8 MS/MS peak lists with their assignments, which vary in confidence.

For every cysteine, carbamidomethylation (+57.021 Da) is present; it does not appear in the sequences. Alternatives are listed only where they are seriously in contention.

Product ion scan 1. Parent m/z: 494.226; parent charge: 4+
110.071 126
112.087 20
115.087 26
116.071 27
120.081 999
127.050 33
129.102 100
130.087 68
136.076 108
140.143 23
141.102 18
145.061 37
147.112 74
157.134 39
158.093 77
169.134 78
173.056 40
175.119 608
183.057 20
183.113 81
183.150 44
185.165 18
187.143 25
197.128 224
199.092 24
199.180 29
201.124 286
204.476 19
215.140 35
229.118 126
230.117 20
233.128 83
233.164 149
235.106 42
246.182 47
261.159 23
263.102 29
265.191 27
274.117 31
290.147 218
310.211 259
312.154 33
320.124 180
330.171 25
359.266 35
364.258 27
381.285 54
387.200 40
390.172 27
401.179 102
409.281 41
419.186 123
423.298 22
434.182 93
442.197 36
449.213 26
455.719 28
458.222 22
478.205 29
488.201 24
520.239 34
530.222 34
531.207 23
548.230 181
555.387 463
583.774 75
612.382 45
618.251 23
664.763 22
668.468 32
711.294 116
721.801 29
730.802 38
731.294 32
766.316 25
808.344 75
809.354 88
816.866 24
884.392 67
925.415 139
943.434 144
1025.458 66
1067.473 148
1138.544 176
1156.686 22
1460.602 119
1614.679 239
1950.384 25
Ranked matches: {"LDLTAPEFAAVPYEEDR with a calcium ion in place of two protons (+37.947 Da) (unlocalised)": "90%"}
Fragment assignments: y1 = 175.119, y2 = 290.147, y3 = 419.186, y4 = 548.230, y5 = 711.294, y6 = 808.344, y12 = 1460.602, y12++ = 730.802, y13++ = 766.316, b2 = 229.118, b10 = 1067.473, y1-NH3 = 158.093, y3-H2O = 401.179, y4-H2O = 530.222, y4-NH3 = 531.207, y12-H2O++ = 721.801, y14-H2O = 1614.679, a2 = 201.124, int. VP-CO = 169.134, int. LT-CO = 187.143, int. VP = 197.128, int. LT = 215.140, Imm-R-NH3 = 112.087, Imm-F = 120.081, Imm-Y = 136.076

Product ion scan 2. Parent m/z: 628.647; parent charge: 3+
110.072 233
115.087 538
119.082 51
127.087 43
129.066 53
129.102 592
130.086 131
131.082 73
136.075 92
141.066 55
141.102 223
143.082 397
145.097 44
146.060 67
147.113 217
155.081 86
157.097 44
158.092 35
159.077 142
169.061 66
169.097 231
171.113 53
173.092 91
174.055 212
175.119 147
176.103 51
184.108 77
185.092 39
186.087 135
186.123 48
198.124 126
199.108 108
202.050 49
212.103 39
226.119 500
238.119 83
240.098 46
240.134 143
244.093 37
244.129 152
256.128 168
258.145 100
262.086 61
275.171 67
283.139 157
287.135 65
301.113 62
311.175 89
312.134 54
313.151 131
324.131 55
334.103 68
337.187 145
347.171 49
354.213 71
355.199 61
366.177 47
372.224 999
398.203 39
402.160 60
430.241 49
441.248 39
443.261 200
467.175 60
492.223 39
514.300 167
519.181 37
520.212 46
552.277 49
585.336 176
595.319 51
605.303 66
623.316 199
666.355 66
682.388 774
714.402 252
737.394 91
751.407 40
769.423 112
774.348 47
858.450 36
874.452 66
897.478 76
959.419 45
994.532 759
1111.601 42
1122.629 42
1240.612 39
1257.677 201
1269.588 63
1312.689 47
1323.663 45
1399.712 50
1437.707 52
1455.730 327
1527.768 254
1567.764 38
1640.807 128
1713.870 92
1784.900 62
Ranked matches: {"AATGQDW[Dioxidation]KPGASPAAAPQK": "85%", "none of these": "15%"}
Modifications: dioxidation on W7 | Bonds covered: 14 of 18 | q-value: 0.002
Fragment assignments: y1 = 147.113, y2 = 275.171, y3 = 372.224, y4 = 443.261, y5 = 514.300, y6 = 585.336, y7 = 682.388, y8 = 769.423, y10 = 897.478, y11 = 994.532, y12 = 1122.629, y14 = 1455.730, y16 = 1640.807, b2 = 143.082, b3 = 244.129, y1-H2O = 129.102, y1-NH3 = 130.086, y2-NH3 = 258.145, y3-H2O = 354.213, y3-NH3 = 355.199, y8-H2O = 751.407, y13-NH3 = 1323.663, y14-H2O = 1437.707, b3-H2O = 226.119, b4-H2O = 283.139, a2 = 115.087, int. PG-CO = 127.087, int. GA = 129.066, int. TG-CO = 131.082, int. TG-H2O = 141.066, int. PA-CO = 141.102, int. AT-CO = 145.097, int. PG = 155.081, int. SP-CO = 157.097, int. GQ-CO = 158.092, int. TG = 159.077, int. PA = 169.097, int. AT = 173.092, int. SP = 185.092, int. GQ = 186.087, int. ASP-H2O = 238.119, int. PAA = 240.134, int. QD = 244.093, int. ASP = 256.128, int. TGQ = 287.135, int. GQD = 301.113, int. PGAS = 313.151, int. DW[Dioxidation] = 334.103, int. W[Dioxidation]K = 347.171, int. TGQD = 402.160, int. GQDW[Dioxidation] = 519.181

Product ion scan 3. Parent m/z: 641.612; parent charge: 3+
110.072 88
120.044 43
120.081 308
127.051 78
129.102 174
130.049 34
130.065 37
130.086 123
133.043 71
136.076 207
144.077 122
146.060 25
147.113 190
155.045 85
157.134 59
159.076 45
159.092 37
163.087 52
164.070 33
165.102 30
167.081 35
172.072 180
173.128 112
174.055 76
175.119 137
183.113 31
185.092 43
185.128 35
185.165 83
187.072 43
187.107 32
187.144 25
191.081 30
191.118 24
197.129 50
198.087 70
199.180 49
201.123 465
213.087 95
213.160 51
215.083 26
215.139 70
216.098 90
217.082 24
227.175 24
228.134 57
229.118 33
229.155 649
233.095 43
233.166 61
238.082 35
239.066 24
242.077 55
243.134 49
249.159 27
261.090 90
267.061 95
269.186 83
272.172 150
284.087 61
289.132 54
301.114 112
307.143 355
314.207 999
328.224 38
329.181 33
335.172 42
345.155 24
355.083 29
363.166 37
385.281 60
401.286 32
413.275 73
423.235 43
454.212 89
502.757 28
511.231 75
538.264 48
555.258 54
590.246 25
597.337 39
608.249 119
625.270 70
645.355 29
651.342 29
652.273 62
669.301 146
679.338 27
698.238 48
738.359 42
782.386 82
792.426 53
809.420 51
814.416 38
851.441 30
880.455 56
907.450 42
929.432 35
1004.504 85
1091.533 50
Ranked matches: {"NGEMELNSELLNTFCK with an aluminium ion in place of three protons (+23.958 Da); the site is not settled": "90%"}
Taxon: Spodoptera frugiperda
Fragment assignments: y1 = 147.113, y2 = 307.143, y3 = 454.212, y4 = 555.258, y5 = 669.301, y6 = 782.386, b2 = 172.072, b3 = 301.114, b6 = 698.238, y1-H2O = 129.102, y1-NH3 = 130.086, y2-H2O = 289.132, y5-NH3 = 652.273, b2-NH3 = 155.045, b3-NH3 = 284.087, a2 = 144.077, int. LNT = 329.181, int. NTF-H2O = 345.155, int. NTF = 363.166, Imm-F = 120.081, Imm-C(cam) = 133.043

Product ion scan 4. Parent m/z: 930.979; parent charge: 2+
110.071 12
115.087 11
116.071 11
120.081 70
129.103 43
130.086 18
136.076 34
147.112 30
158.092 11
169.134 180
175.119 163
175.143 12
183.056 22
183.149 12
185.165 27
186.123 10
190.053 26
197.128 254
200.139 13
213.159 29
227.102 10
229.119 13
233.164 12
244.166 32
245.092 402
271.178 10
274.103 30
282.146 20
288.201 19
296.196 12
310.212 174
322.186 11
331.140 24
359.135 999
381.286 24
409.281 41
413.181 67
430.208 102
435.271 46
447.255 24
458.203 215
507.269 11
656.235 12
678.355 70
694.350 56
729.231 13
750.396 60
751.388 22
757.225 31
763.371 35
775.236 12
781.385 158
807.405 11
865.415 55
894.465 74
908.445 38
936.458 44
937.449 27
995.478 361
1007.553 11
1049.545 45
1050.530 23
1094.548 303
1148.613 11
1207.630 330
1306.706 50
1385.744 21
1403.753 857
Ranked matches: {"FN[Ammonia-loss]NVPVIVSTENEFIR": "70%", "none of these": "30%"}
Fragment assignments: y1 = 175.119, y2 = 288.201, y3 = 435.271, y5 = 678.355, y6 = 807.405, y7 = 908.445, y8 = 995.478, y9 = 1094.548, y10 = 1207.630, y11 = 1306.706, y12 = 1403.753, b2 = 245.092, b3 = 359.135, b4 = 458.203, y1-NH3 = 158.092, y2-NH3 = 271.178, y12-H2O = 1385.744, a3 = 331.140, a4 = 430.208, int. VP-CO = 169.134, int. VI-CO = 185.165, int. VP = 197.128, int. VI = 213.159, int. VPV = 296.196, int. PVI = 310.212, int. VPVI = 409.281, Imm-F = 120.081

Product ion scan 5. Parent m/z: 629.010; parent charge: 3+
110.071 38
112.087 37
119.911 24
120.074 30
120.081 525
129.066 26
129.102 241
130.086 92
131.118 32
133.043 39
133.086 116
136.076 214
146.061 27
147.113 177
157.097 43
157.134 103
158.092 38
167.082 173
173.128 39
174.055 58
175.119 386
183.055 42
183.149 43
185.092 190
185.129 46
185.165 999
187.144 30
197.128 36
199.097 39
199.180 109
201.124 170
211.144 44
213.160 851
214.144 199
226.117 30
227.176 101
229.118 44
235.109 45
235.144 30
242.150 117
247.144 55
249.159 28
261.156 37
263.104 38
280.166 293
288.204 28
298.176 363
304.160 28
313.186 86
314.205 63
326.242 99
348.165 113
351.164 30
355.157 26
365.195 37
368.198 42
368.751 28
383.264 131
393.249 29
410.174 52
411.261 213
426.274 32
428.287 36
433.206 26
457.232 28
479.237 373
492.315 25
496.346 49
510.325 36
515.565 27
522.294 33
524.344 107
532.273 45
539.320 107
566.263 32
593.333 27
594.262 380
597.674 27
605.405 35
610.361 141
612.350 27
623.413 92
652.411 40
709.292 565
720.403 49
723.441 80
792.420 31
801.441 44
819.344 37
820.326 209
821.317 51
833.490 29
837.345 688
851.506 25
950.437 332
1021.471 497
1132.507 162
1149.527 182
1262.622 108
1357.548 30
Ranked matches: {"LVLPSLLQALQDDNW[Trp->Kynurenin]R": "90%"}
Modifications: oxidation to kynurenine on W15 | Bonds covered: 13 of 15 | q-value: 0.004
Fragment assignments: y1 = 175.119, y2 = 365.195, y3 = 479.237, y4 = 594.262, y5 = 709.292, y6 = 837.345, y7 = 950.437, y8 = 1021.471, y9 = 1149.527, y10 = 1262.622, b2 = 213.160, b3 = 326.242, b5 = 510.325, b6 = 623.413, y1-NH3 = 158.092, y2-NH3 = 348.165, y6-H2O = 819.344, y6-NH3 = 820.326, y6-H2O++ = 410.174, y9-NH3 = 1132.507, y9-H2O++ = 566.263, b5-H2O = 492.315, b6-H2O = 605.405, a2 = 185.165, int. PS-CO = 157.097, int. AL-CO = 157.134, int. PS-H2O = 167.082, int. SL-CO = 173.128, int. LP-CO = 183.149, int. PS = 185.092, int. AL = 185.129, int. LL-CO = 199.180, int. SL = 201.124, int. LP = 211.144, int. LL = 227.176, int. LQ = 242.150, int. LPS-H2O = 280.166, int. LPS = 298.176, int. LQA = 313.186, int. SLL = 314.205, int. LPSL = 411.261, int. LLQA = 426.274, int. PSLLQ = 539.320, int. PSLLQA = 610.361, Imm-R-NH3 = 112.087

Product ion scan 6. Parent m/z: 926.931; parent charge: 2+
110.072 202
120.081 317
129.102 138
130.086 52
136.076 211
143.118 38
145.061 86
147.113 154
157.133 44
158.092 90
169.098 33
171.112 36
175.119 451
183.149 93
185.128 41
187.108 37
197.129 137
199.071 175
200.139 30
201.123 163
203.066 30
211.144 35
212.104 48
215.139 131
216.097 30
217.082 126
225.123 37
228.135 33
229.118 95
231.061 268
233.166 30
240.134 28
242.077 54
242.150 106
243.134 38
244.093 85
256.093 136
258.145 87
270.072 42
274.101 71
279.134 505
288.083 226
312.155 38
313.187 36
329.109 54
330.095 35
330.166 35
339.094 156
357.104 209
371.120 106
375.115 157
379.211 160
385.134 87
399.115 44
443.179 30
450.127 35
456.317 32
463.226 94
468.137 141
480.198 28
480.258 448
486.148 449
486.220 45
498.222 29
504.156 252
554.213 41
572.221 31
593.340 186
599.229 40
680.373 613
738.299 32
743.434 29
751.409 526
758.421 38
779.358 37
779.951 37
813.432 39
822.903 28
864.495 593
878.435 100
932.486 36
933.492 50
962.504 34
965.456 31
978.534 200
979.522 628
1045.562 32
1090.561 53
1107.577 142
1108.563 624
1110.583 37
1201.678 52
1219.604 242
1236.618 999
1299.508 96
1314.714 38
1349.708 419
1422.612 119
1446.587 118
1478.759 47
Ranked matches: {"DDGSEIQEN[Deamidated]LASITGFR": "99%"}
Modifications: deamidation on N9 | Bonds covered: 14 of 16 | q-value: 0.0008 | Taxon: Spodoptera frugiperda
Fragment assignments: y1 = 175.119, y3 = 379.211, y4 = 480.258, y5 = 593.340, y6 = 680.373, y7 = 751.409, y8 = 864.495, y9 = 979.522, y10 = 1108.563, y11 = 1236.618, y12 = 1349.708, y13 = 1478.759, b2 = 231.061, b3 = 288.083, b4 = 375.115, b5 = 504.156, y1-NH3 = 158.092, y4-NH3 = 463.226, y9-NH3 = 962.504, y10-H2O = 1090.561, y11-NH3 = 1219.604, b3-H2O = 270.072, b4-H2O = 357.104, b5-H2O = 486.148, b6-H2O = 599.229, a2 = 203.066, int. GS = 145.061, int. LA-CO = 157.133, int. LA = 185.128, int. IT-H2O = 197.129, int. SE-H2O = 199.071, int. SI = 201.123, int. IT = 215.139, int. SE = 217.082, int. EI-H2O = 225.123, int. N[Deamidated]L = 229.118, int. IQ = 242.150, int. EI = 243.134, int. SEI-H2O = 312.155, int. SEI = 330.166, int. IQEN[Deamidated] = 486.220, Imm-F = 120.081

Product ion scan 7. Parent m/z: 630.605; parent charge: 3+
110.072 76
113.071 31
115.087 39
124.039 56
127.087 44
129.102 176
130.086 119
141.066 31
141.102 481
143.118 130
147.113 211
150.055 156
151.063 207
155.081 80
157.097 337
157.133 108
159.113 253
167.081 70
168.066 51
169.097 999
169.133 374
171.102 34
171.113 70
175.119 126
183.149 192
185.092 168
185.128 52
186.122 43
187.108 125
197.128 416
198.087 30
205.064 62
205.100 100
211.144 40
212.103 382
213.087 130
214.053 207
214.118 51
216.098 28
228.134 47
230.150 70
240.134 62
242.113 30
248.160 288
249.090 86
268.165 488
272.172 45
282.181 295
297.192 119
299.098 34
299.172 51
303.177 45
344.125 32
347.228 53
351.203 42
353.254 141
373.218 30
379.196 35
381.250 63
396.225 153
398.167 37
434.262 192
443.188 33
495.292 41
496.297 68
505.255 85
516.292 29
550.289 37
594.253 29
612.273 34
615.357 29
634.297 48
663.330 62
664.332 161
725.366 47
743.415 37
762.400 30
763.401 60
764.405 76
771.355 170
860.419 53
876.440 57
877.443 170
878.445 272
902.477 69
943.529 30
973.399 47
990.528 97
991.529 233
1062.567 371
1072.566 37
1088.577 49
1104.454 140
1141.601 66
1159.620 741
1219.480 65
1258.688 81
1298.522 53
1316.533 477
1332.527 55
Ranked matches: {"TM[Oxidation]GGPLPDMSDHEAMQR as its M+1 isotope": "90%"}
Modifications: oxidation on M2 | Bonds covered: 9 of 16 | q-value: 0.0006 | Taxon: Spodoptera frugiperda
Fragment assignments: y1 = 175.119, y2 = 303.177, y4 = 505.255, y5 = 634.297, y6 = 771.355, y9 = 1104.454, y10 = 1219.480, y11 = 1316.533, b2 = 249.090, y11-H2O = 1298.522, b2-CH4SO = 185.092, b3-CH4SO = 242.113, Imm-H = 110.072

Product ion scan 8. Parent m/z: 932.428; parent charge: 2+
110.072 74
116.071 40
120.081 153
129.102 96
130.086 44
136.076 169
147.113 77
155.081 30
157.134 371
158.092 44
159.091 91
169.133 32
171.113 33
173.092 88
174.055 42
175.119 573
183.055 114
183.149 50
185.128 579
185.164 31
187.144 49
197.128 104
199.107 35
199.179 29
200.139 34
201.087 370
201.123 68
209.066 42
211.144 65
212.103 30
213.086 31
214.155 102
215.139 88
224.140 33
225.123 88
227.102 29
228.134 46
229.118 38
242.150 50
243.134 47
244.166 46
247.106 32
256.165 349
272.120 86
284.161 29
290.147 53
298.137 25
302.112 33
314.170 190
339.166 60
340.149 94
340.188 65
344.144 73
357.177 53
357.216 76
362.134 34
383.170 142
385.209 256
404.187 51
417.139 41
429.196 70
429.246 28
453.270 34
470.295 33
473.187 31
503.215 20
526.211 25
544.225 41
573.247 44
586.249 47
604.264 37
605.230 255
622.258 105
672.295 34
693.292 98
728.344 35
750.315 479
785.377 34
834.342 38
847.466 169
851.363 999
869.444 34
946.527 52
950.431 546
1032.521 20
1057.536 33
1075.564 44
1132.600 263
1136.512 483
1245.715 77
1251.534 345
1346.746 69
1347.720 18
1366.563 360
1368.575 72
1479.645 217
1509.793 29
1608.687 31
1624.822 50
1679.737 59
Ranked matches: {"ALAELDDWVTGAW[Dioxidation]NDR": "90%"}
Modifications: dioxidation on W13 | Bonds covered: 14 of 15 | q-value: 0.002 | Taxon: Spodoptera frugiperda
Fragment assignments: y1 = 175.119, y2 = 290.147, y3 = 404.187, y4 = 622.258, y5 = 693.292, y6 = 750.315, y7 = 851.363, y8 = 950.431, y9 = 1136.512, y10 = 1251.534, y11 = 1366.563, y12 = 1479.645, y13 = 1608.687, y14 = 1679.737, b2 = 185.128, b3 = 256.165, b4 = 385.209, b7 = 728.344, y1-NH3 = 158.092, y4-NH3 = 605.230, y7-NH3 = 834.342, a2 = 157.134, int. AE-CO = 173.092, int. AE = 201.087, int. VT = 201.123, int. EL-CO = 215.139, int. EL-H2O = 225.123, int. LD = 229.118, int. EL = 243.134, int. DW = 302.112, int. LAE = 314.170, int. LDD = 344.144, int. DDW = 417.139, int. AELD = 429.196, int. ELDD = 473.187, Imm-W = 159.091

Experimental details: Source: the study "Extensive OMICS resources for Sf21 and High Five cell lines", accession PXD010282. Species listed for the study: Spodoptera frugiperda and Trichoplusia ni. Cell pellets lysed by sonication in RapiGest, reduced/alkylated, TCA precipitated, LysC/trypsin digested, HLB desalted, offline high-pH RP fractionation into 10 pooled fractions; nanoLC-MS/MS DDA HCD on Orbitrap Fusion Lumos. Proteins were cut into peptides with trypsin. Fragment peaks have been charge-reduced to 1+ wherever their charge could be determined.